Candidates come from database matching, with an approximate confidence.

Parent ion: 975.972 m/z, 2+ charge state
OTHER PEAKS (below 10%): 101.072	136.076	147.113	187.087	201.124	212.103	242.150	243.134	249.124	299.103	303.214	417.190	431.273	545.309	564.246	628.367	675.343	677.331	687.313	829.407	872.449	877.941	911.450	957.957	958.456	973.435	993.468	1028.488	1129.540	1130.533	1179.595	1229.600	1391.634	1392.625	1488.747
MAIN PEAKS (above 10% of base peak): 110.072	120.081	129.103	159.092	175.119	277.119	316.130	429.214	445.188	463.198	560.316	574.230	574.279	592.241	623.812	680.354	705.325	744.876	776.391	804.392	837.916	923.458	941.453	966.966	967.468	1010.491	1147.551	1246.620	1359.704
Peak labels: 101.072 (immonium Q); 110.072 (immonium H); 120.081 (immonium F); 159.092 (immonium W); 175.119 (y1); 243.134 (internal EI); 249.124 (a2); 277.119 (b2); 303.214 (y2); 316.130 (internal WE); 429.214 (internal WEI); 431.273 (y3); 445.188 (b3-H2O); 463.198 (b3); 560.316 (y4); 564.246 (a4); 574.230 (b4-H2O); 574.279 (y9++); 592.241 (b4); 623.812 (y10++); 675.343 (y5); 677.331 (a5); 680.354 (y11++); 687.313 (b5-H2O); 705.325 (b5); 744.876 (y12++); 776.391 (y6); 804.392 (b6); 829.407 (y13-NH3++); 837.916 (y13++); 911.450 (y14++); 923.458 (y7); 941.453 (b7); 966.966 (precursor-H2O++); 967.468 (precursor-NH3++); 993.468 (y8-NH3); 1010.491 (y8); 1028.488 (b8); 1129.540 (y9-H2O); 1130.533 (y9-NH3); 1147.551 (y9); 1229.600 (y10-NH3); 1246.620 (y10); 1359.704 (y11); 1391.634 (b11); 1392.625 (b11 isotope); 1488.747 (y12)
Best match: EFWEIVHSFTDEQKR
Probability correct: 99%
Could also be: nothing close
Mods: none; Matched intensity: 91%; Neutral mass: 1949.929 Da

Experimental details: Derived from Homo sapiens. Sample conditions: material: bladder tissue; method: LC-MS/MS, Q Exactive HF. Digested with trypsin. Fragmentation technique: HCD.